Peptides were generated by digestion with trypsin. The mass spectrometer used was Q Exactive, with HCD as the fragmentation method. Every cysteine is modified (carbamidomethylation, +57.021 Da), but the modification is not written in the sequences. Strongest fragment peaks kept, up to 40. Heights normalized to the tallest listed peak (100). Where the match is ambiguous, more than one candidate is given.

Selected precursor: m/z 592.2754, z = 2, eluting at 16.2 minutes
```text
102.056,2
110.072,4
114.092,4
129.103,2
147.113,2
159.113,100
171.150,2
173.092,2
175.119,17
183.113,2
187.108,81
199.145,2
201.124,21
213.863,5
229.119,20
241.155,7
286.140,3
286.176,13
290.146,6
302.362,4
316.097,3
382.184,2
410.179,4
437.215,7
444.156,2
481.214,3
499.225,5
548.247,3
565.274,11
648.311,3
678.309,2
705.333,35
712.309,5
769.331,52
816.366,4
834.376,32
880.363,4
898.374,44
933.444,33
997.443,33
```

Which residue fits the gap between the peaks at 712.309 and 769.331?
Spacing 57.022 -> glycine (G), residue mass 57.021.

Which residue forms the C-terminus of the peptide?
R = arginine.

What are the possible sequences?
SVVEGM(+15.99)QFDR
Match confidence: 99%

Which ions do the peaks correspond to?
y1 +R = 175.119, y2 +D = 290.146, y3 +F = 437.215, y4 +Q = 565.274, y5 +M(+15.99) = 712.309, y6 +G = 769.331, y7 +E = 898.374, y8 +V = 997.443, y8^2 = 499.225, b2 +SV = 187.108, b3 +V = 286.176, y4-17 = 548.247, y5-64 = 648.311, y6-64 = 705.333, y7-64 = 834.376, y7-18 = 880.363, y8-64 = 933.444, a2 = 159.113, int. VV-28 = 171.150, int. VV = 199.145, int. VE-28 = 201.124, int. VE = 229.119, int. VEG = 286.140, Imm-E = 102.056

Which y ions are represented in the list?
y1, y2, y3, y4, y5, y6, y7 and y8.

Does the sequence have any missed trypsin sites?
Zero.

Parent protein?
Chaperonin GroEL (groEL, Q5ZXP3), residues 187 to 196.